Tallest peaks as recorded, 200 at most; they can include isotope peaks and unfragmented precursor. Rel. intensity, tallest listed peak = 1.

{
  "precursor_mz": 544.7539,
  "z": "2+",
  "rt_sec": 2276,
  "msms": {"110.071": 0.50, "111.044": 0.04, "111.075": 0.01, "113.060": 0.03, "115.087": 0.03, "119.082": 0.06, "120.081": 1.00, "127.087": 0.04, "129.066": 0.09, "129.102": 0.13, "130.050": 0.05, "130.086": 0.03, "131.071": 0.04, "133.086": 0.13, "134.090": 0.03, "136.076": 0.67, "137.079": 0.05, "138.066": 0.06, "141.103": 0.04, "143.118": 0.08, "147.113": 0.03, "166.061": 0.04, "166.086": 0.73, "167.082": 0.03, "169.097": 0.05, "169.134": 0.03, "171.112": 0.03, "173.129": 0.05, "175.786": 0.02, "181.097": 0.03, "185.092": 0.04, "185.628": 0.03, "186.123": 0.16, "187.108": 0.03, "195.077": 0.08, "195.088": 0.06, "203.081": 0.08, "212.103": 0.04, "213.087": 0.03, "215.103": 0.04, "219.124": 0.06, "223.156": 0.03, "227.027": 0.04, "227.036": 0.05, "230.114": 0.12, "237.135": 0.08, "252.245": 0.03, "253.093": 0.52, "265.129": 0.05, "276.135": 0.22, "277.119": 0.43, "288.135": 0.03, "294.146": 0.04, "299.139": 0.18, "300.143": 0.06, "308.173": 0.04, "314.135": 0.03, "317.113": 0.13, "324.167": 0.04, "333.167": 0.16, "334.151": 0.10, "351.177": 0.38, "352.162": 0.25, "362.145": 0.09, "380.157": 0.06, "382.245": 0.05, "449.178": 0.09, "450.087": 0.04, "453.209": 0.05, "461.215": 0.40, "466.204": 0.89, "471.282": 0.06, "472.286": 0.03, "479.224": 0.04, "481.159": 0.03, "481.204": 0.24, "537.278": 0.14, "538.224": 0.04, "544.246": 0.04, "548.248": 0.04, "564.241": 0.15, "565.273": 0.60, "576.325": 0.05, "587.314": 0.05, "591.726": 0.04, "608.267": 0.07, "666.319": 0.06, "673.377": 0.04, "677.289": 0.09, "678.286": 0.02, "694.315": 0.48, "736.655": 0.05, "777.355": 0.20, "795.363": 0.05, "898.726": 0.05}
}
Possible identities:
* NVHDVETQF	99%
Modifications: none
Share of listed intensity explained: 64%
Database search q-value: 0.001
From protein: Mucin-1 (MUC1, P15941)
Location: 1113-1121
Observed mass: 1087.493 Da
Order not shown by the fragments: N1-H3
Marked peaks:
ion	m/z
imm(H)	110.071
imm(H) iso1	111.075
imm(F)	120.081
y1	166.086
a2	186.123
int. DV-CO	187.108
int. TQ-H2O	212.103
int. DV	215.103
int. TQ	230.114
int. VH	237.135
int. HD	253.093
y2-H2O	276.135
y2-NH3	277.119
y2	294.146
b3-H2O	333.167
b3-NH3	334.151
b3	351.177
int. VHD	352.162
b4-NH3	449.178
b8-H2O²⁺	453.209
b4	466.204
y8-NH3²⁺	479.224
int. HDVE	481.204
a5	537.278
b5-NH3	548.248
b5	565.273
a6	666.319
b6-NH3	677.289
b6	694.315
b7-H2O	777.355
b7	795.363

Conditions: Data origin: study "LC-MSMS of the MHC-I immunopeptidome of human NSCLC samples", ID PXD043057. The sample was obtained from Homo sapiens. Proteogenomic study of the MHC class I immunopeptidome of primary non-small cell lung cancer tumors, using sample-specific RNA-seq databases to identify MHC I-associated peptides and classify them as mutated or unmutated tumor antigens. All runs are tumor samples from individual patients, some injected twice, with no treatment or control groups. Recorded for this sample: material: lung tumor tissue; clinical group: non-small cell lung carcinoma; extract: MHC class I immunoprecipitation (W6/32), eluted peptides. These peptides were analyzed without prior protease digestion. Analysis was carried out on orbitrap.